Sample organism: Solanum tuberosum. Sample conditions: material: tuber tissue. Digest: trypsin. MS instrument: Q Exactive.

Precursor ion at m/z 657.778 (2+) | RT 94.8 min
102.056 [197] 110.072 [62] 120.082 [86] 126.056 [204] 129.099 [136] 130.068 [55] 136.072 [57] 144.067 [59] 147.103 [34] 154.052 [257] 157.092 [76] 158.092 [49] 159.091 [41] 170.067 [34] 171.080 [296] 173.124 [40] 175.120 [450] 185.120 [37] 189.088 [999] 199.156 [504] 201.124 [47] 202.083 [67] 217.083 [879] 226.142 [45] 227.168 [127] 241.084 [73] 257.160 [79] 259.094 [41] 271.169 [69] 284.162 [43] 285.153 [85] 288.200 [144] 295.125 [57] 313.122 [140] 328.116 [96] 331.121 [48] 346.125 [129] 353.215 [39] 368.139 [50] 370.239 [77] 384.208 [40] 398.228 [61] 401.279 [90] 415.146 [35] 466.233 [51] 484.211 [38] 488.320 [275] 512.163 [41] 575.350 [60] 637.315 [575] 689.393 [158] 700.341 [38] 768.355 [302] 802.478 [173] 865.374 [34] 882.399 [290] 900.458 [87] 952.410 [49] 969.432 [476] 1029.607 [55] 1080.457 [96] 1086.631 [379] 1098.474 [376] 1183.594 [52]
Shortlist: {"SEESNMC(mmts)SLLR": "firm"}
PTMs: methylthio (MMTS) blocking on C7; Molecular formula: C50H87N15O20S3; Share of listed intensity explained: 58%; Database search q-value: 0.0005; Precursor neutral mass: 1313.541 Da
Peaks accounted for: 175.120 [y1], 288.200 [y2], 488.320 [y4], 637.315 [y5], 768.355 [y6], 882.399 [y7], 969.432 [y8], 1098.474 [y9], 217.083 [b2], 346.125 [b3], 158.092 [y1-17], 865.374 [y7-17], 952.410 [y8-17], 1080.457 [y9-18], 328.116 [b3-18], 415.146 [b4-18], 189.088 [a2], 201.124 [int(SL)], 202.083 [int(SN)], 241.084 [int(EE-18)], 259.094 [int(EE)], 102.056 [imm(E)]